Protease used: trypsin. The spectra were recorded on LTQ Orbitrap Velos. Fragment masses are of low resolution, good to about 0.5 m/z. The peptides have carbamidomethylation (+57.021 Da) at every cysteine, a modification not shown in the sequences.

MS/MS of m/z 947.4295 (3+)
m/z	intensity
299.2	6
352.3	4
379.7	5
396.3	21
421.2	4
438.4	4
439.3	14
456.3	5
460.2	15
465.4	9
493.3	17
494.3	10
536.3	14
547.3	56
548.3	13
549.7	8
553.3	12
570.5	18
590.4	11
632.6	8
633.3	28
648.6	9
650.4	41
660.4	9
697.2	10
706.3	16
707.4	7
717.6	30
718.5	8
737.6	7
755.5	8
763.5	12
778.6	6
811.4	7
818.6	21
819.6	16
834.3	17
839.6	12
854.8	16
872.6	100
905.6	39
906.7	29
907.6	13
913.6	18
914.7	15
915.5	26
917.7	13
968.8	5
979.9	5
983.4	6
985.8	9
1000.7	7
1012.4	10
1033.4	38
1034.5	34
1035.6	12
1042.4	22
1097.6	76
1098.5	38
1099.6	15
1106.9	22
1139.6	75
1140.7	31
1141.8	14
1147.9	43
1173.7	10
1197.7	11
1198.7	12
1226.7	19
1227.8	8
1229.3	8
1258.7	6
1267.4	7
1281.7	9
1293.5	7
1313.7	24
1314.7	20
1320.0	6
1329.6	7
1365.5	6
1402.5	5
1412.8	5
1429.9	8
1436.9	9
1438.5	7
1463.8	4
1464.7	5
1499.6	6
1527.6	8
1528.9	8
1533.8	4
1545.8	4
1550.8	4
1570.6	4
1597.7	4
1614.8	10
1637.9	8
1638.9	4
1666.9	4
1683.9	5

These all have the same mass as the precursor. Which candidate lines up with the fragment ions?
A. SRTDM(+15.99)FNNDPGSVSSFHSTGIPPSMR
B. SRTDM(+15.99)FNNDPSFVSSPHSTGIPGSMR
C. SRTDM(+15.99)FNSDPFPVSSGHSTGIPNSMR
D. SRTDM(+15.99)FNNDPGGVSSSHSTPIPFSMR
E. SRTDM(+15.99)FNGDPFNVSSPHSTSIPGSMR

Candidate B.

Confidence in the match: confident, 99%
What each peak is: 547.3 y5, 660.4 y6, 717.6 y7, 818.6 y8, 905.6 y9, 1042.4 y10, 1139.6 y11, 570.5 y11++, 1226.7 y12, 1313.7 y13, 1412.8 y14, 872.6 y17++, 460.2 b4, 1097.6 b9, 1281.7 b11, 1527.6 b13, 1614.8 b14, 968.8 b17++, 1012.4 b18++, 1147.9 b21++, 648.6 y13-H2O++, 755.5 b13-H2O++, 1683.9 b15-H2O, 548.3 y5 isotope, 718.5 y7 isotope, 906.7 y9 isotope, 1098.5 b9 isotope, 1140.7 y11 isotope, 1227.8 y12 isotope, 1314.7 y13 isotope